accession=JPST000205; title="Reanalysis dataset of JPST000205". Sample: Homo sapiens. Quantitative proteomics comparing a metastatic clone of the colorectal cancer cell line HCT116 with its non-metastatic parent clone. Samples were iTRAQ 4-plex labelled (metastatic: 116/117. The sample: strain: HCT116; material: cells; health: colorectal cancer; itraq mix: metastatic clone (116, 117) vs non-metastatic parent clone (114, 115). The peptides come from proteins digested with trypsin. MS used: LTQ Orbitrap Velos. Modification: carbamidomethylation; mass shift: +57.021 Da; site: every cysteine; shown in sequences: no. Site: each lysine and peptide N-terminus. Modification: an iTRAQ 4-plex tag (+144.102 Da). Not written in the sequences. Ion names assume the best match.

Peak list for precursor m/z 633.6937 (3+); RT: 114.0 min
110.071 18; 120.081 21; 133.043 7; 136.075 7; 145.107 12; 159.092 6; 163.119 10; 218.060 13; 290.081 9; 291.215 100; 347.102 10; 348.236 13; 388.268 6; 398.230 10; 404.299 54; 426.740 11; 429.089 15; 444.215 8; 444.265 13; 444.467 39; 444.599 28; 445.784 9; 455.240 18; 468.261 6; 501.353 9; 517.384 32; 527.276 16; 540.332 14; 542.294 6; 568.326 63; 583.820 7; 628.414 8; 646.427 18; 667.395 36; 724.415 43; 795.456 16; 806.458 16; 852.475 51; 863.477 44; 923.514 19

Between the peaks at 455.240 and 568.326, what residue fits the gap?
The step is 113.086; leucine or isoleucine (L/I) has residue mass 113.084 and matches it.

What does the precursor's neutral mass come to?
The m/z less the proton mass (1.00728), all multiplied by 3, is 1898.059 Da.

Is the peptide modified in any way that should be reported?
No, none.

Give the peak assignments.
m/z 120.081: F immonium
m/z 133.043: C(cam) immonium
m/z 136.075: Y immonium
m/z 218.060: GC internal
m/z 290.081: CE internal
m/z 291.215: y1
m/z 347.102: GCE internal
m/z 404.299: y2
m/z 455.240: b2
m/z 517.384: y3
m/z 540.332: a3
m/z 568.326: b3
m/z 628.414: y4-H2O
m/z 646.427: y4
m/z 667.395: b4
m/z 724.415: b5
m/z 795.456: b6
m/z 806.458: y5
m/z 852.475: b7
m/z 863.477: y6
m/z 923.514: b8

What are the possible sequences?
YFLVGAGAIGCELLK (prob. 99%)

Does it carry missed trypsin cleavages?
No, none.

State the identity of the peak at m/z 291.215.
mz=291.215; ion=y1; description=the last residue (K), charge 1+

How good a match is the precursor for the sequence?
We calculate m/z 633.6933, so the error is +0.7 ppm.